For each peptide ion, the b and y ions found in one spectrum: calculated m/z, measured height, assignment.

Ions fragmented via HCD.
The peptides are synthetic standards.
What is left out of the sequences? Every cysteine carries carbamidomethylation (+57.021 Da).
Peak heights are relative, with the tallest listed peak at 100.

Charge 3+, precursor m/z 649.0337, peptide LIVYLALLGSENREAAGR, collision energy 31
175.119[8](y1)  227.175[37](b2)  326.244[11](b3)
374.215[2](y4)  489.307[6](b4)  495.242[5](y9 2+)
523.752[22](y10 2+)  580.294[13](y11 2+)  636.836[21](y12 2+)
672.355[47](y13 2+)  728.897[39](y14 2+)  810.429[61](y15 2+)
859.963[100](y16 2+)  916.505[6](y17 2+)

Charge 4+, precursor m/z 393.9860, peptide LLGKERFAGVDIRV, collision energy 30
118.086[6](y1)  194.139[2](y3 2+)  227.175[21](b2)
251.653[4](y4 2+)  274.187[43](y2)  387.271[100](y3)
449.589[3](y12 3+)  458.274[3](b8 2+)  486.785[30](b9 2+)
487.284[23](y13 3+)  502.298[93](y4)  536.319[3](b10 2+)
581.322[7](y10 2+)  593.833[5](b11 2+)  658.388[2](y6)
673.881[6](y12 2+)  972.562[5](b9)

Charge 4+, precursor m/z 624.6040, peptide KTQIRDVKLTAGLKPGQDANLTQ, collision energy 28
147.076[100](y1)  230.150[1](b2)  248.124[33](y2)
485.296[7](b8 2+)  518.323[3](b14 3+)  541.838[11](b9 2+)
592.362[8](b10 2+)  612.367[2](b17 3+)  627.880[14](b11 2+)
650.709[5](b18 3+)  656.391[5](b12 2+)  674.388[15](b19 3+)
712.403[76](b20 3+)  712.933[16](b13 2+)  742.421[7](b6)
750.097[36](b21 3+)  776.980[11](b14 2+)  783.780[23](b22 3+)
918.047[3](b17 2+)  969.584[3](b8)  975.560[2](b18 2+)
1011.079[7](b19 2+)  1068.100[16](b20 2+)  1124.642[2](b21 2+)

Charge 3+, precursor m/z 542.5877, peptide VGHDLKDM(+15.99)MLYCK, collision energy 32
147.113[73](y1)  157.097[38](b2)  294.156[35](b3)
307.143[90](y2)  383.198[11](b7 2+)  409.183[36](b4)
456.716[5](b8 2+)  470.207[100](y3)  552.748[34](y8 2+)
578.778[27](b10 2+)  583.291[73](y4)  609.290[50](y9 2+)
660.310[5](b11 2+)  666.803[86](y10 2+)  714.331[54](y5)
735.333[24](y11 2+)  763.844[36](y12 2+)  765.389[5](b7)
861.367[14](y6)  976.394[26](y7)  1104.489[7](y8)
1156.549[6](b10)  1332.600[5](y10)

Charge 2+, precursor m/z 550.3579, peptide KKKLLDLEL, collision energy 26
132.102[7](y1)  257.197[3](b2)  261.145[6](y2)
363.747[1](b6 2+)  374.229[5](y3)  385.292[2](b3)
420.289[9](b7 2+)  484.811[100](b8 2+)  486.310[1](y8 2+)
489.255[2](y4)  498.376[3](b4)  602.340[1](y5)
611.460[9](b5)  715.424[1](y6)  726.487[12](b6)
839.571[18](b7)  843.519[8](y7)  968.614[12](b8)
971.614[10](y8)

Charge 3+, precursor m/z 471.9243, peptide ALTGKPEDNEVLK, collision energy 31
147.113[34](y1)  185.128[29](b2)  260.197[15](y2)
359.265[3](y3)  536.288[13](y9 2+)  564.798[9](y10 2+)
602.351[9](y5)  615.322[85](y11 2+)  671.864[9](y12 2+)
717.378[6](y6)  846.420[10](y7)  943.473[100](y8)

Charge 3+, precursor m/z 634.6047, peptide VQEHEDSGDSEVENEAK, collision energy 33
147.113[11](y1)  218.150[26](y2)  228.134[16](b2)
345.177[9](y6 2+)  347.193[8](y3)  357.177[2](b3)
369.656[3](b6 2+)  413.172[4](b7 2+)  441.683[3](b8 2+)
453.214[2](y8 2+)  461.235[35](y4)  494.236[10](b4)
499.197[20](b9 2+)  542.713[12](b10 2+)  590.278[89](y5)
607.234[4](b11 2+)  623.278[10](b5)  656.768[1](b12 2+)
689.346[100](y6)  738.305[14](b6)  773.319[3](y14 2+)
818.389[25](y7)  825.337[11](b7)  837.840[2](y15 2+)
882.359[11](b8)  901.869[1](y16 2+)  905.421[20](y8)
997.386[39](b9)  1020.448[4](y9)  1077.469[3](y10)
1084.418[15](b10)  1164.501[2](y11)  1213.460[19](b11)
1279.528[1](y12)  1312.529[2](b12)  1408.571[2](y13)

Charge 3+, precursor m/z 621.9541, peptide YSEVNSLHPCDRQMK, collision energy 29
136.075[100](imm Y)  147.113[8](y1)  251.103[31](b2)
467.715[17](y7 2+)  536.245[6](y8 2+)  562.313[4](y4)
592.787[5](y9 2+)  636.303[11](y10 2+)  693.324[49](y11 2+)
742.858[51](y12 2+)  807.380[85](y13 2+)  850.896[98](y14 2+)
934.423[34](y7)  1071.482[5](y8)

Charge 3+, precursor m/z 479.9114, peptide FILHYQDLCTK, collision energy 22
147.113[1](y1)  248.160[1](y2)  256.155[1](b4 2+)
261.160[8](b2)  318.655[1](y5 2+)  337.687[1](b5 2+)
374.244[1](b3)  382.684[1](y6 2+)  401.716[1](b6 2+)
408.191[2](y3)  459.229[1](b7 2+)  464.216[2](y7 2+)
511.303[1](b4)  515.771[1](b8 2+)  521.275[2](y4)
532.745[9](y8 2+)  589.287[100](y9 2+)  636.302[4](y5)
645.829[26](y10 2+)  674.366[1](b5)  764.361[2](y6)
802.425[1](b6)  917.452[1](b7)  927.424[7](y7)
1030.536[1](b8)  1064.483[1](y8)